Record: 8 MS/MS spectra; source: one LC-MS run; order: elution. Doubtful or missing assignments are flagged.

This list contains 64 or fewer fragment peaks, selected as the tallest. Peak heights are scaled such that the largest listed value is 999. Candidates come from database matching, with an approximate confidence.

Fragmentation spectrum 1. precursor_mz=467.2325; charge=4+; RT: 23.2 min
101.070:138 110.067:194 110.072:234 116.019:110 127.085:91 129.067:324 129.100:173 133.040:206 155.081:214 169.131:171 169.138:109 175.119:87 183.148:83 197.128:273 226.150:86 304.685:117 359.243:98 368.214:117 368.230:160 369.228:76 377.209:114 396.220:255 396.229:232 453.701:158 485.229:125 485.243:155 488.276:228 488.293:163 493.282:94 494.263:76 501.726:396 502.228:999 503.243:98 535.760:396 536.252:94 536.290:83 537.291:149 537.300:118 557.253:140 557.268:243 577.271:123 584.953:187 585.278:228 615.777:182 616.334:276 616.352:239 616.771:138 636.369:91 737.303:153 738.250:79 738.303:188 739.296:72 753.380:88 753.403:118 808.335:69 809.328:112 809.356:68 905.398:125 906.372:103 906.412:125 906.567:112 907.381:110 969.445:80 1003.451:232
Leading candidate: (+26.02)-LGPKDVC(+57.02)TSEHQELAR
Chance of being right: 0.75
Alternatives: something unlisted (0.25)
What each peak is: 101.070 immonium Q | 110.072 immonium H | 133.040 immonium C(cam) | 169.131 a2+ | 175.119 y1+ | 197.128 b2+ | 359.243 y3+ | 377.209 y6++ | 485.243 y8++ | 488.276 y4+ | 503.243 b13+++ | 535.760 y9++ | 537.300 b5+ | 557.268 b10++ | 615.777 y10++ | 616.334 y5+ | 616.771 b11-H2O++ | 636.369 b6+ | 753.403 y6+ | 969.445 y8+

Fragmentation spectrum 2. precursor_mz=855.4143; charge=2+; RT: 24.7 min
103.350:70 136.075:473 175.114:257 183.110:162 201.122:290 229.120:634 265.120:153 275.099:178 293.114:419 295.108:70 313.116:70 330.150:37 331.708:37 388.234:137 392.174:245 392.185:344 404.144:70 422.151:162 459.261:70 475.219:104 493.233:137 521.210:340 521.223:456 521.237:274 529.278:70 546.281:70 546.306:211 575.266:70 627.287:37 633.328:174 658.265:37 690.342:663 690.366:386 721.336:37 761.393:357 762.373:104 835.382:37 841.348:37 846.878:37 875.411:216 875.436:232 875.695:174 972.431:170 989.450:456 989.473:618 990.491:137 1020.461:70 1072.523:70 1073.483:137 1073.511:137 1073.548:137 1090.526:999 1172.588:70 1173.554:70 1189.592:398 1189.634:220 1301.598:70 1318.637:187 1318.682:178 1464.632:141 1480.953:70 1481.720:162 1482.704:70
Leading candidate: VEYEVTNNAGSSAGGVR
Chance of being right: 0.99
Theoretical neutral mass: 1708.8016 Da | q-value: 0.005 | Stretches of unproven order: V1-E2, G14-V16
What each peak is: 136.075 immonium Y | 175.114 y1+ | 201.122 a2+ | 229.120 b2+ | 265.120 internal-EY-CO | 275.099 internal-EY-H2O | 293.114 internal-EY | 388.234 y4+ | 392.185 b3+ | 404.144 internal-EYE-H2O | 422.151 internal-EYE | 459.261 y5+ | 493.233 a4+ | 521.223 b4+ | 529.278 y6-NH3+ | 546.306 y6+ | 633.328 y7+ | 690.342 y8+ | 721.336 b6+ | 761.393 y9+ | 835.382 b7+ | 846.878 p-NH3++ | 875.436 y10+ | 972.431 y11-NH3+ | 989.473 y11+ | 990.491 y11+ isotope | 1020.461 b9+ | 1072.523 y12-H2O+ | 1073.483 y12-NH3+ | 1090.526 y12+ | 1172.588 y13-NH3+ | 1189.592 y13+ | 1301.598 y14-NH3+ | 1318.637 y14+ | 1464.632 y15-NH3+ | 1481.720 y15+ | 1482.704 y15+ isotope

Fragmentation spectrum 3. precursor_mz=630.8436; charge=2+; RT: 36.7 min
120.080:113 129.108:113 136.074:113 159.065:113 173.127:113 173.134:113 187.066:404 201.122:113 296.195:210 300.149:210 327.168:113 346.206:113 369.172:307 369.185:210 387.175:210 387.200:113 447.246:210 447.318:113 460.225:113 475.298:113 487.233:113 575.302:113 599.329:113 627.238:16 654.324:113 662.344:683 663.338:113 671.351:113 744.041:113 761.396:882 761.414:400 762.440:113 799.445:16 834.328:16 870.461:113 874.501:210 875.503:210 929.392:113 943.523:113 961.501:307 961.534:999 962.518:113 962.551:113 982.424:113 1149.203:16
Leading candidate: N(+0.98)ALSLVSQTAQK
Chance of being right: 0.98
Theoretical neutral mass: 1259.6721 Da | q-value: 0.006 | Stretches of unproven order: N1-A2, A10-K12
What each peak is: 173.127 internal-LS-CO | 187.066 b2+ | 201.122 internal-LS | 300.149 b3+ | 346.206 y3+ | 369.172 b4-H2O+ | 387.175 b4+ | 447.246 y4+ | 575.302 y5+ | 599.329 b6+ | 662.344 y6+ | 663.338 y6+ isotope | 761.414 y7+ | 874.501 y8+ | 875.503 y8+ isotope | 943.523 y9-H2O+ | 961.534 y9+ | 962.551 y9+ isotope

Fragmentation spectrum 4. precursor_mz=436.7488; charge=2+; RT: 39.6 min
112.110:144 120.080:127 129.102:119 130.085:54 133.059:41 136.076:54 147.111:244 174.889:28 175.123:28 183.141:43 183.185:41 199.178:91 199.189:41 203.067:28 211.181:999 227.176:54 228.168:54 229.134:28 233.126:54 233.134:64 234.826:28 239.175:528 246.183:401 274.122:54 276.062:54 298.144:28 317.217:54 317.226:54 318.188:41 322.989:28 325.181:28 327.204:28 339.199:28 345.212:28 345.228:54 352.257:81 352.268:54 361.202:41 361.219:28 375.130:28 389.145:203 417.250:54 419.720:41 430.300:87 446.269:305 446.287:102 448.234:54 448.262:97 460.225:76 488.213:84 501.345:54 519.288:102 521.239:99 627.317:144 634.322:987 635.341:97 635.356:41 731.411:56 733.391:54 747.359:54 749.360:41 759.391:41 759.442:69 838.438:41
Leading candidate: (+26.02)-IVLC(+57.02)DVK
Chance of being right: 0.85
Alternatives: something unlisted (0.15)
Theoretical neutral mass: 871.4837 Da | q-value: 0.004 | Stretches of unproven order: C4-D5
What each peak is: 112.110 a1+ | 129.102 y1-H2O+ | 130.085 y1-NH3+ | 147.111 y1+ | 211.181 a2+ | 228.168 y2-H2O+ | 239.175 b2+ | 246.183 y2+ | 274.122 internal-LC(+57.02) | 276.062 internal-C(+57.02)D | 352.257 b3+ | 375.130 internal-C(+57.02)DV | 389.145 internal-LC(+57.02)D | 488.213 internal-VLC(+57.02)D | 521.239 y4+ | 627.317 b5+ | 634.322 y5+ | 733.391 y6+

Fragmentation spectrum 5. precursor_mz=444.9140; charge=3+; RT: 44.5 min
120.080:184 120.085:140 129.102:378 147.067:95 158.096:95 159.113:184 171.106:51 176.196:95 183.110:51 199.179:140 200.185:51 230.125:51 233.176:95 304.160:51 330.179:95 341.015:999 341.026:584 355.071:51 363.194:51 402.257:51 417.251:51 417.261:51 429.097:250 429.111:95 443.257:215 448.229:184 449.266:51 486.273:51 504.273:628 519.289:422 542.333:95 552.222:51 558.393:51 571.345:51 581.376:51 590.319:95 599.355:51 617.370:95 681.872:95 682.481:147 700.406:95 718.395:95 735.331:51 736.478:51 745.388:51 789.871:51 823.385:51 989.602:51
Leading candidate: (+26.02)-VGFLVNSAASVSR
Chance of being right: 0.85
Alternatives: something unlisted (0.15)
Theoretical neutral mass: 1331.7197 Da | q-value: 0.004 | Stretches of unproven order: V1-G2, N6-S7, A9-R13
What each peak is: 120.080 immonium F | 158.096 y1-NH3+ | 183.110 b2+ | 330.179 b3+ | 443.257 b4+ | 519.289 y5+ | 542.333 b5+ | 590.319 y6+

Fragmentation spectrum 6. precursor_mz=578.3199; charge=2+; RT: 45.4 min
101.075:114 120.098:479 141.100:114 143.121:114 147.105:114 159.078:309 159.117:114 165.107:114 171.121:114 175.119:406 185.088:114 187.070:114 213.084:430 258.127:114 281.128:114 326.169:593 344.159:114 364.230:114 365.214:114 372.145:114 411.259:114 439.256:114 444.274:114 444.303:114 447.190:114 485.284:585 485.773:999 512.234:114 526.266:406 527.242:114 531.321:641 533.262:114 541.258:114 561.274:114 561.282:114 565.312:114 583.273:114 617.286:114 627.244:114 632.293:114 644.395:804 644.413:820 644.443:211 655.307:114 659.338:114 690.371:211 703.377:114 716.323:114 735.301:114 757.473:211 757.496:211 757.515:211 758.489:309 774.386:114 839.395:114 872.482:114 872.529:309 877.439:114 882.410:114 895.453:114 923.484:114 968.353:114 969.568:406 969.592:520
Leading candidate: ADPDLLSGIVR
Chance of being right: 0.99
Theoretical neutral mass: 1154.6295 Da | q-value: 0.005 | Stretches of unproven order: A1-D2, G8-V10
What each peak is: 159.078 a2+ | 175.119 y1+ | 187.070 b2+ | 326.169 internal-PDL | 439.256 internal-PDLL | 444.303 y4+ | 485.284 y9++ | 512.234 b5+ | 531.321 y5+ | 644.413 y6+ | 757.496 y7+ | 872.529 y8+ | 969.568 y9+

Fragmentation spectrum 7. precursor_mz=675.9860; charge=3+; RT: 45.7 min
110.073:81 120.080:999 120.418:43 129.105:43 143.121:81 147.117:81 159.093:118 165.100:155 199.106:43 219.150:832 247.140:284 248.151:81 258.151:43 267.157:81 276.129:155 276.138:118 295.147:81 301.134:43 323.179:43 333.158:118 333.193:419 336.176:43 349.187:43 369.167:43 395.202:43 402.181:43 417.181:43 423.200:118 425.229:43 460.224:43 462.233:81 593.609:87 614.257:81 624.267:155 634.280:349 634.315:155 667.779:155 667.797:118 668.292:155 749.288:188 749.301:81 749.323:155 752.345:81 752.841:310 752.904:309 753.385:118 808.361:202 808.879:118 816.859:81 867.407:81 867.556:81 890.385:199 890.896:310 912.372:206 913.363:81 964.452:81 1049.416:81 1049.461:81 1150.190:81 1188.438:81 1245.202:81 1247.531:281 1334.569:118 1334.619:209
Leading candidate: VFFQGISPTHYN(+0.98)GDEWK
Chance of being right: 0.99
Theoretical neutral mass: 2024.9268 Da | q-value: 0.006 | Stretches of unproven order: V1-F2, G5-I6, P8-T9, G13-D14
What each peak is: 110.073 immonium H | 120.080 immonium F | 129.105 y1-H2O+ | 147.117 y1+ | 159.093 immonium W | 199.106 internal-PT | 219.150 a2+ | 247.140 b2+ | 276.129 internal-FQ | 295.147 internal-FF | 333.158 internal-FQG | 333.193 y2+ | 402.181 internal-THY | 423.200 internal-FFQ | 462.233 y3+ | 614.257 internal-PTHYN(+0.98) | 624.267 y10++ | 634.280 y5+ | 667.779 y11++ | 668.292 y11++ isotope | 749.301 y6+ | 752.841 y13++ | 808.361 y14-NH3++ | 816.859 y14++ | 890.385 y15++ | 890.896 y15++ isotope | 912.372 y7+ | 913.363 y7+ isotope | 1049.416 y8+ | 1247.531 y10+ | 1334.569 y11+

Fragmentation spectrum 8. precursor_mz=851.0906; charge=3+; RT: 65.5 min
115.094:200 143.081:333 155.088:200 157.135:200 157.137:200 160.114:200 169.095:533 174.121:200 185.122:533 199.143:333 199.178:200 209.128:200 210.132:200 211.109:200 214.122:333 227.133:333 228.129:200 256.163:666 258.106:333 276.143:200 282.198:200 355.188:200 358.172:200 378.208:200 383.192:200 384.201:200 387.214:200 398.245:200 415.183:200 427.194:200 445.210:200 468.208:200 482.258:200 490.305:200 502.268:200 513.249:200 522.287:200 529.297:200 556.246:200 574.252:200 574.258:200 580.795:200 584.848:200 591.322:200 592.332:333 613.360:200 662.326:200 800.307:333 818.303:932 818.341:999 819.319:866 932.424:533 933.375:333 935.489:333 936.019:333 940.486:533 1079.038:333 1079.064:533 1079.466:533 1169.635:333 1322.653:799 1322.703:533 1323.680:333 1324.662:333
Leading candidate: (+26.02)-ISMSEEDLLNAPGEVYSVTLTEK
Chance of being right: 0.40
Alternatives: something unlisted (0.60)
What each peak is: 199.143 a2+ | 209.128 b2-H2O+ | 227.133 b2+ | 358.172 b3+ | 383.192 internal-PGEV | 427.194 b4-H2O+ | 445.210 b4+ | 490.305 y4+ | 556.246 b5-H2O+ | 574.252 b5+ | 591.322 y5+ | 800.307 b7-H2O+ | 818.341 b7+ | 940.486 y8+ | 1322.703 y12+

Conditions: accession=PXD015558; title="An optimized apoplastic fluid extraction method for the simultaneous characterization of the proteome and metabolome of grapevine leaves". Sample from Vitis vinifera. Digestion enzyme: trypsin. The experiment used TripleTOF 6600 as its mass spectrometer.